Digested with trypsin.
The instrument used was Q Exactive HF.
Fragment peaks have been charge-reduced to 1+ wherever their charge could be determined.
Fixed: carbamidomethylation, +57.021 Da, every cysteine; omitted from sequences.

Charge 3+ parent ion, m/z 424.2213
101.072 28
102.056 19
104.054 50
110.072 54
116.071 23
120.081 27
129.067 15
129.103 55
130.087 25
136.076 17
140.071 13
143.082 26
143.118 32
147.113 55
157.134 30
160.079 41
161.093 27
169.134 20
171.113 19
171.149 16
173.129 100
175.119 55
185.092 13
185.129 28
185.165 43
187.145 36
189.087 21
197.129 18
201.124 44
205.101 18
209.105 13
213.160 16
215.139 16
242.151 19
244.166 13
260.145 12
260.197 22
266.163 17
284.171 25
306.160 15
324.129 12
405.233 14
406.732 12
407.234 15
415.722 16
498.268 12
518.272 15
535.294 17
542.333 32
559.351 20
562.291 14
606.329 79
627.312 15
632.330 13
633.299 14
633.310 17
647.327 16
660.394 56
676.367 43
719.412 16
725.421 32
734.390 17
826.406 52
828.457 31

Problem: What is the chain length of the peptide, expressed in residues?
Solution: Residues: 11.

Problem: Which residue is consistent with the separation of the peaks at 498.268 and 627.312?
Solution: The interval measures 129.044 and matches glutamate (E), residue mass 129.043.

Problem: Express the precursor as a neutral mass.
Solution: 1269.642 Da, from (m/z − 1.00728) × 3.

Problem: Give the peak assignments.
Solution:
- 147.113: y1 +K
- 284.171: y2 +H
- 498.268: y4 +DV
- 627.312: y5 +E
- 826.406: y7 +AQ
- 129.103: y1-H2O
- 130.087: y1-NH3
- 266.163: y2-H2O
- 205.101: a2
- 101.072: immonium Q
- 102.056: immonium E
- 104.054: immonium M
- 110.072: immonium H

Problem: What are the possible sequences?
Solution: MTVIAQEDVHK (99%)

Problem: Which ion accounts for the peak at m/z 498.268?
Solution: The ion at m/z 498.268 is y4, corresponding to the last 4 residues (DVHK), charge 1+.

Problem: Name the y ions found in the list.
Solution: y1, y2, y4, y5 and y7.